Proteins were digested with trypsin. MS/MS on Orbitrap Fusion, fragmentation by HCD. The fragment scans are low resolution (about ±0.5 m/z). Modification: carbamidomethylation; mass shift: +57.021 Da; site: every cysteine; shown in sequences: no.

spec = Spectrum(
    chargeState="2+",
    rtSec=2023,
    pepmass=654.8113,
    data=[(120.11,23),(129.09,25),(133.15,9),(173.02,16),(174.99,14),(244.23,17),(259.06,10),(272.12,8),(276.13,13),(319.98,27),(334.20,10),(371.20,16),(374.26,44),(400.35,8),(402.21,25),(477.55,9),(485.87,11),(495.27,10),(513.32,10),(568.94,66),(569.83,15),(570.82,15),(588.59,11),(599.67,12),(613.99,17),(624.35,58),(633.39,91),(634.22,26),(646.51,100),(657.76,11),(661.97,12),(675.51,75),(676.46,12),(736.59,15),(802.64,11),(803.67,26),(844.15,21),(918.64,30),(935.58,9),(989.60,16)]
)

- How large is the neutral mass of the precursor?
  1307.608 Da; that is (m/z − 1.00728) times 2.

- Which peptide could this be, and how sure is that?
  (+43.01)-EFADKSVDQAR (85%)

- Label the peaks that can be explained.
  y6 = 675.51 | y10^2 = 568.94 | y3 = 374.26 | y8 = 918.64 | b2 = 319.98 | y7 = 803.67 | imm. F = 120.11 | b1 = 173.02 | y9 = 989.60 | y1 = 174.99 | y6+i = 676.46 | y5 = 588.59 | y9^2 = 495.27 | b8 = 935.58

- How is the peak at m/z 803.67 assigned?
  Ion y7 is the peak at m/z 803.67: the last 7 residues (KSVDQAR), charge 1+.

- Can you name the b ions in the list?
  b1, b2 and b8.